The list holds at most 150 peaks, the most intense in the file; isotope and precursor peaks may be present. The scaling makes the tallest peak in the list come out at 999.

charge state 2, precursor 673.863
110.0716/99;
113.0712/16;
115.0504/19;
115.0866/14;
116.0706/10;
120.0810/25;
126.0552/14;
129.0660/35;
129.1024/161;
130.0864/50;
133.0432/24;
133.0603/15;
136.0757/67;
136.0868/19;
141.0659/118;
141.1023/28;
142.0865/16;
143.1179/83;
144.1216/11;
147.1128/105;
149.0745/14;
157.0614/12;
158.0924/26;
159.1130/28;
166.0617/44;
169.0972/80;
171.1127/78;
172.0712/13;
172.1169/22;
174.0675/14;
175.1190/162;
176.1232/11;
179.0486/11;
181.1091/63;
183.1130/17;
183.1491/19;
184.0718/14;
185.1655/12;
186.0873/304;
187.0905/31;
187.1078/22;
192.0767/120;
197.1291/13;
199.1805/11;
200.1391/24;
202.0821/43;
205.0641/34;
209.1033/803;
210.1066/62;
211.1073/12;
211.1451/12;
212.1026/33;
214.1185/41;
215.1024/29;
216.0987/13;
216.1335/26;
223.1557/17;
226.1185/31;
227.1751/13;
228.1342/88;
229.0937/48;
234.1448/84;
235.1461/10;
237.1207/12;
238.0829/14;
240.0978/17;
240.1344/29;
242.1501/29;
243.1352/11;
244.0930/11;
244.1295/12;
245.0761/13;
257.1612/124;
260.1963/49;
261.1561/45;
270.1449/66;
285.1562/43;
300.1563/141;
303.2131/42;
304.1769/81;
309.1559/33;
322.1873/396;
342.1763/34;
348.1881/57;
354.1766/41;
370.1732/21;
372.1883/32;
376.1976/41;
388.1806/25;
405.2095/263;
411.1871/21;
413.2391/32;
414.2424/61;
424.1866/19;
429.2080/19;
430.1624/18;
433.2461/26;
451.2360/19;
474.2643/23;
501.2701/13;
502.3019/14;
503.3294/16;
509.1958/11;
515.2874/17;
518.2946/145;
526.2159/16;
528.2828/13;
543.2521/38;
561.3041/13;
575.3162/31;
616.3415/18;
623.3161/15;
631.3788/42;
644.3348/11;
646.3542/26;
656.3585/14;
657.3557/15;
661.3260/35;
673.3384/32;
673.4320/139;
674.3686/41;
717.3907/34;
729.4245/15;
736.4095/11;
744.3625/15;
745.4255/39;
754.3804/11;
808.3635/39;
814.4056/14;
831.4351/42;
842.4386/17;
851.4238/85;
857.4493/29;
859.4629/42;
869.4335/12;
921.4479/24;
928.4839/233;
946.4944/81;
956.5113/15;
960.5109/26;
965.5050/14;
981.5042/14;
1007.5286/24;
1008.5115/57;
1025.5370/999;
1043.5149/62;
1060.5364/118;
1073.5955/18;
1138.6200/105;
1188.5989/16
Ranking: {"AHLPPNAATALDR": "99%"}
Mods: none
Elemental formula: C58H95N19O18
Calculated monoisotopic mass: 1345.7102 Da
Matched intensity: 47%
Precursor neutral mass: 1345.711 Da
Fragment annotation: 110.0716 -> imm. H | 158.0924 -> y1-17 | 175.1190 -> y1 | 176.1232 -> y1 isotope | 181.1091 -> a2 | 183.1491 -> internal-LP-28 | 186.0873 -> internal-NA | 187.0905 -> internal-NA isotope | 209.1033 -> b2 | 210.1066 -> b2 isotope | 211.1451 -> internal-LP | 212.1026 -> internal-PN | 226.1185 -> internal-AAT-18 | 244.1295 -> internal-AAT | 300.1563 -> internal-ALD | 304.1769 -> b3-18 | 309.1559 -> internal-PPN | 322.1873 -> b3 | 354.1766 -> internal-PNAA | 474.2643 -> y4 | 561.3041 -> y11-17^2 | 575.3162 -> y5 | 646.3542 -> y6 | 717.3907 -> y7 | 814.4056 -> y8-17 | 831.4351 -> y8 | 928.4839 -> y9 | 1007.5286 -> y10-18 | 1008.5115 -> y10-17 | 1025.5370 -> y10 | 1138.6200 -> y11

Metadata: Organisms in this study: Spodoptera frugiperda and Trichoplusia ni. Experimental condition: strain: Sf21; material: cells; extract: tryptic peptides, high pH reversed-phase prefractionated; method: MaxQuant Andromeda peak list, HCD FTMS. Proteins were digested with trypsin. Processing: isotope clusters collapsed and converted to charge 1; other peaks left as measured.